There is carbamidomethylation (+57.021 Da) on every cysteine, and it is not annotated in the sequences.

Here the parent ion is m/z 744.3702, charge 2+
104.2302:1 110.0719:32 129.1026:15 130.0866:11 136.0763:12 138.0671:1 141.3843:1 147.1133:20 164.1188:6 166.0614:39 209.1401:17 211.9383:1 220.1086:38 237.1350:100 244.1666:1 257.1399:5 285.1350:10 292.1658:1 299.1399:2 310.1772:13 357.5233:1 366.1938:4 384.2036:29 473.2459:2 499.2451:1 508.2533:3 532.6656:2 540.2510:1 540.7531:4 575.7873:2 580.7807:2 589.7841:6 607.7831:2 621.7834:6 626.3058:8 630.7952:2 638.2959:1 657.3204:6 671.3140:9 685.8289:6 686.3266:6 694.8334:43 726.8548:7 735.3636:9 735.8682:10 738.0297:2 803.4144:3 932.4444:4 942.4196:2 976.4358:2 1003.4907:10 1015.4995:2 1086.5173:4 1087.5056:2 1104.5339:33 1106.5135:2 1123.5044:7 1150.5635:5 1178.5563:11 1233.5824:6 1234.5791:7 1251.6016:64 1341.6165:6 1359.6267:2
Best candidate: VHFTAERSSYYK
Confidence: 0.99
Also possible: none
PTMs: none; Molecular formula: C68H98N18O20; Theoretical neutral mass: 1486.7205 Da; Share of listed intensity explained: 79%; Protein match: Staphylococcal nuclease domain-containing protein 1 (SND1, Q7KZF4); Taxon: Homo sapiens; Neutral mass: 1486.726 Da
Ion assignments: y1 +K at 147.1133; y2 +Y at 310.1772; y3 +Y at 473.2459; y6 +RSS at 803.4144; y7 +E at 932.4444; y8 +A at 1003.4907; y9 +T at 1104.5339; y10 +F at 1251.6016; y10^2 at 626.3058; y11^2 +H at 694.8334; b2 +VH at 237.1350; b3 +F at 384.2036; b9 at 1015.4995; b9^2 at 508.2533; b10 +Y at 1178.5563; b10^2 at 589.7841; b11 +Y at 1341.6165; b11^2 at 671.3140; y1-H2O at 129.1026; y1-NH3 at 130.0866; y2-H2O at 292.1658; y9-H2O at 1086.5173; y9-NH3 at 1087.5056; y10-H2O at 1233.5824; y10-NH3 at 1234.5791; y11-H2O^2 at 685.8289; y11-NH3^2 at 686.3266; b3-H2O at 366.1938; b9-H2O^2 at 499.2451; b10-H2O^2 at 580.7807; a2 at 209.1401; a10 at 1150.5635; p-H2O^2 at 735.3636; int. HF-CO at 257.1399; int. HF at 285.1350; imm(H) at 110.0719; imm(Y) at 136.0763; p-H2O^2 isotope at 735.8682

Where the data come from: Source organism: Homo sapiens. Recorded for this sample: method: Q Exactive, LC-MS/MS. Digested with trypsin. Dissociation method: HCD.